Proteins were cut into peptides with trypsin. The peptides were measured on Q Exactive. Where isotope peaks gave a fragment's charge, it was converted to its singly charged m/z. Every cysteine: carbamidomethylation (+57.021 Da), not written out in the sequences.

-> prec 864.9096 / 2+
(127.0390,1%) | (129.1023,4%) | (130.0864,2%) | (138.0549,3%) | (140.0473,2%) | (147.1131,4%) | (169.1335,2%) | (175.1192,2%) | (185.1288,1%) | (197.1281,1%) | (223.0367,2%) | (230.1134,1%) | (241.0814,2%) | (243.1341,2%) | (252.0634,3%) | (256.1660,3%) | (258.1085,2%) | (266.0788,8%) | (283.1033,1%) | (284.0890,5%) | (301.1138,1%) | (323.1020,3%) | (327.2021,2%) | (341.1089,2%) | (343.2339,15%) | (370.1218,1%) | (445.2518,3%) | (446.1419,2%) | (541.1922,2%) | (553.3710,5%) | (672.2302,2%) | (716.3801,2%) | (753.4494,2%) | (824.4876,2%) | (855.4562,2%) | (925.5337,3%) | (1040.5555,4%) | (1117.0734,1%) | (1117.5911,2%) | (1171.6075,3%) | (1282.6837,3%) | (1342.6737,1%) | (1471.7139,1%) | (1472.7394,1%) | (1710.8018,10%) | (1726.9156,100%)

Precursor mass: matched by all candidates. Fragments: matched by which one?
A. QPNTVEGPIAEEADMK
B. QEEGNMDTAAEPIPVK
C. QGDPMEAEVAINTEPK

Answer: B (QEEGNMDTAAEPIPVK). Matches (b and y ions) = 1 for A, 11 for B and 2 for C.

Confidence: near certain, 99%
Peak identities:
147.11: y1
343.23: y3
553.37: y5
753.45: y7
824.49: y8
925.53: y9
1040.56: y10
1171.61: y11
1342.67: y13
1471.71: y14
258.11: b2
129.10: y1-H2O
130.09: y1-NH3
241.08: b2-NH3
370.12: b3-NH3
541.19: b5-NH3
672.23: b6-NH3
230.11: a2
283.10: internal-EGN-H2O
301.11: internal-EGN